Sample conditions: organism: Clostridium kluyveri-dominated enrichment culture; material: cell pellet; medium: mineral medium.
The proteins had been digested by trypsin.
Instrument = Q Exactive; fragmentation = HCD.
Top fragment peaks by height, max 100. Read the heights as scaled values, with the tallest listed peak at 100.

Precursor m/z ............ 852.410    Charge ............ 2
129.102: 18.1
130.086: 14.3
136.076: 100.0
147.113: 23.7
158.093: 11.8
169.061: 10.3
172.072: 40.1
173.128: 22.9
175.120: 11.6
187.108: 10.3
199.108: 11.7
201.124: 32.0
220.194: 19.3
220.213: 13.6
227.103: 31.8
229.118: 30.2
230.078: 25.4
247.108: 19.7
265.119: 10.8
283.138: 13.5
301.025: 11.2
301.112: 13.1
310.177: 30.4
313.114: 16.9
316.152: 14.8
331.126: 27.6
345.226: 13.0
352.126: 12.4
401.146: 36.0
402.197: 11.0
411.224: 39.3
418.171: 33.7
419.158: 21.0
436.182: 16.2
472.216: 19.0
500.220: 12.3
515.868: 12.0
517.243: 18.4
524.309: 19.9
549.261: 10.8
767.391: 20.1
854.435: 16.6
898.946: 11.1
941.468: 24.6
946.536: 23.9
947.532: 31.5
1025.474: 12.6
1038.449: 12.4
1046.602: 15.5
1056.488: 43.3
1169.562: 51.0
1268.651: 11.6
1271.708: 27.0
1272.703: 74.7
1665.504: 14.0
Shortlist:
- GNYTVLDSSGADITYK: 99%
PTMs: none
Formula: C74H114N18O28
Calculated monoisotopic mass: 1702.8050 Da
Intensity explained: 56%
Cleavages seen: 11 of 15
Measured neutral mass: 1702.805 Da
Order not shown by the fragments: G1-N2, Y3-T4, G10-D12
Annotation: 129.102 (y1-H2O) | 130.086 (y1-NH3) | 136.076 (immonium Y) | 147.113 (y1) | 172.072 (b2) | 173.128 (int. TV-CO) | 201.124 (int. TV) | 229.118 (int. LD) | 247.108 (int. YT-H2O) | 265.119 (int. YT) | 310.177 (y2) | 316.152 (int. LDS) | 331.126 (int. SGAD) | 411.224 (y3) | 418.171 (b4-H2O) | 419.158 (b4-NH3) | 436.182 (b4) | 517.243 (b5-H2O) | 524.309 (y4) | 767.391 (y7) | 854.435 (y8) | 941.468 (y9) | 1056.488 (y10) | 1169.562 (y11) | 1268.651 (y12)